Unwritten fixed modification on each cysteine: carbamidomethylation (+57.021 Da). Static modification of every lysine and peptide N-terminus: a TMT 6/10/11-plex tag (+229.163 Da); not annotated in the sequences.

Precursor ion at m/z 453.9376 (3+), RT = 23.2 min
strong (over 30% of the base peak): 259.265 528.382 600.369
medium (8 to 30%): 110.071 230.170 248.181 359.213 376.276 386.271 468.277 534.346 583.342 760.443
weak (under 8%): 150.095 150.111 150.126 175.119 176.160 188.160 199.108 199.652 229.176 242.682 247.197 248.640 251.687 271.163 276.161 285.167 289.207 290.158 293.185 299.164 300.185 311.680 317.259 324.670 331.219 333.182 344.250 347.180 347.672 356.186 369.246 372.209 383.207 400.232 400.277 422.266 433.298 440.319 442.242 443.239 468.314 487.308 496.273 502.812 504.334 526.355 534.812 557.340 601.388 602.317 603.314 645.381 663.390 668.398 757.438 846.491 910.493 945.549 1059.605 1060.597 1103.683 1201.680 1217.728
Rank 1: RVDPETGK (0.99)
Mods: only the fixed ones | Calculated mass: 1358.7924 Da | Error: -1.0 ppm | Explained intensity: 39% | Bond coverage: 6 of 7 | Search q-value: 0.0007
Peak labels: 600.369 [b3], 760.443 [y5], 230.170 [intact tag], 534.346 [y3], 583.342 [b3-NH3], 376.276 [y1], 386.271 [b1], 433.298 [y2], 663.390 [y4], 468.314 [b2-NH3], 372.209 [y5-NH3^2], 910.493 [b6-NH3], 645.381 [y4-H2O]

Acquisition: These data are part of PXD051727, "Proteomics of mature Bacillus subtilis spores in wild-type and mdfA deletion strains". The sample comes from Bacillus subtilis PY79. Sample conditions: strain: PY79; material: mature spores; extract: high pH reversed-phase peptide fraction; fraction: 7. The protease here was trypsin. The instrument used was Orbitrap Fusion.